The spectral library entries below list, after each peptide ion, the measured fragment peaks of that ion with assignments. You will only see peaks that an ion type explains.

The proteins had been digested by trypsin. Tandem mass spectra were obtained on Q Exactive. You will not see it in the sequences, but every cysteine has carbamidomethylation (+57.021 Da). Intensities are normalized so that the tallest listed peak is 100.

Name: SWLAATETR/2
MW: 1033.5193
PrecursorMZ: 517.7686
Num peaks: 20
102.056 3 immonium E
157.134 6 internal LA-CO
158.093 3 y1-NH3
175.119 19 y1
185.129 7 internal LA
226.120 3 internal AAT-H2O
231.098 4 internal TE
244.129 3 internal AAT
246.124 100 a2
259.141 20 y2-NH3
274.119 86 b2
276.167 31 y2
387.201 7 b3
489.230 4 y4-NH3
506.256 9 y4
577.294 31 y5
630.317 3 b6
648.332 96 y6
744.381 5 y7-NH3
761.413 92 y7
Confidence: 0.99